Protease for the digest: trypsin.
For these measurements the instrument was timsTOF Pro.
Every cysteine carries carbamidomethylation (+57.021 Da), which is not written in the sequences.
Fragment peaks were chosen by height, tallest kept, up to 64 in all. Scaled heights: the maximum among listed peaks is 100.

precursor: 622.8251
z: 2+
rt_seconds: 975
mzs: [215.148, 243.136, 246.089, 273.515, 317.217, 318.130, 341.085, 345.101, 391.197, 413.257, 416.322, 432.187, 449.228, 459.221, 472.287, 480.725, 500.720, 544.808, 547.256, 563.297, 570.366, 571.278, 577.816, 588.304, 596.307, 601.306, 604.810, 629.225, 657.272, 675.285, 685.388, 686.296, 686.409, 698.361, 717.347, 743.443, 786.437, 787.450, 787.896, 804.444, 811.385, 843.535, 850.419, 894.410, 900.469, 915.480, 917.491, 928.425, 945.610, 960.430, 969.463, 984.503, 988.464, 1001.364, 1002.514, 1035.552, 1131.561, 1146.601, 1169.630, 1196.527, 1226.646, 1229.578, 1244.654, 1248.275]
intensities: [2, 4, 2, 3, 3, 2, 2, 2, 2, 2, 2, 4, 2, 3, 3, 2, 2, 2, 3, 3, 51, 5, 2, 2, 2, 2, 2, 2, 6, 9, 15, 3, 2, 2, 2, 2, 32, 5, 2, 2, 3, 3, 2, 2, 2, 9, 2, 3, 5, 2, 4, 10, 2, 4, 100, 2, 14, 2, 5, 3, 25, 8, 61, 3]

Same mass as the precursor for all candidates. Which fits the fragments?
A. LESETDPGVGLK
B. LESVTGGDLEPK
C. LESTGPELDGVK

LESETDPGVGLK, choice A.

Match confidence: 99%
Interpreted peaks: 243.136: b2+, 317.217: y3+, 318.130: SET internal, 570.366: y6+, 657.272: b6-H2O+, 675.285: b6+, 685.388: y7+, 786.437: y8+, 915.480: y9+, 928.425: b9+, 984.503: y10-H2O+, 1002.514: y10+, 1131.561: y11+